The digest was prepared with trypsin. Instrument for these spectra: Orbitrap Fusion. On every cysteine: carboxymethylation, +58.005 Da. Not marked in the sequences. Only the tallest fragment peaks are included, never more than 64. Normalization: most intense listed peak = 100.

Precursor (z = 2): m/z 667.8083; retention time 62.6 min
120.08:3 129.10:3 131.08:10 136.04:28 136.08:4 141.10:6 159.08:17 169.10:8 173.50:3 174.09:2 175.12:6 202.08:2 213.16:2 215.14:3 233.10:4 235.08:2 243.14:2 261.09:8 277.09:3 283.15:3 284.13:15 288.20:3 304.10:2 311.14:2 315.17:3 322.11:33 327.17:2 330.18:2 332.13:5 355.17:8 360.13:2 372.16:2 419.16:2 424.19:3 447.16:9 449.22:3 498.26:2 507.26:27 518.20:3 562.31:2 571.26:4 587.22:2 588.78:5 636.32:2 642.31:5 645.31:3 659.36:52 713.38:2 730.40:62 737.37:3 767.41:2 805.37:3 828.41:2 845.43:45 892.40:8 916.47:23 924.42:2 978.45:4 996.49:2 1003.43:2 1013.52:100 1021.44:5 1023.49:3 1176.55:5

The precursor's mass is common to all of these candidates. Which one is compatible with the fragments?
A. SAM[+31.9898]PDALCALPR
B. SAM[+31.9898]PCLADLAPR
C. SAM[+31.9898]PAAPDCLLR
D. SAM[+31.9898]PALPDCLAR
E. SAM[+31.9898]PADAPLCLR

The answer is SAM[+31.9898]PADAPLCLR, option E. Per candidate, the matched b and y ions number 10 for A, 9 for B, 12 for C, 10 for D and 15 for E.

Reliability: 90%
Assigned peaks:
131.08 a2
141.10 int(PA-CO)
159.08 b2
169.10 int(PA)
175.12 y1
233.10 int(M[+31.9898]P-CO)
235.08 int(AM[+31.9898])
261.09 int(M[+31.9898]P)
284.13 int(PAD)
288.20 y2
304.10 b3-H2O
322.11 b3
332.13 int(AM[+31.9898]P)
355.17 int(PADA)
372.16 int(PLC)
419.16 b4
447.16 int(M[+31.9898]PAD)
449.22 y3
498.26 y9-H2O++
507.26 y9++
562.31 y4
587.22 b6-H2O
588.78 y10++
659.36 y5
713.38 y6-NH3
730.40 y6
828.41 y7-NH3
845.43 y7
916.47 y8
996.49 y9-NH3
1013.52 y9
1176.55 y10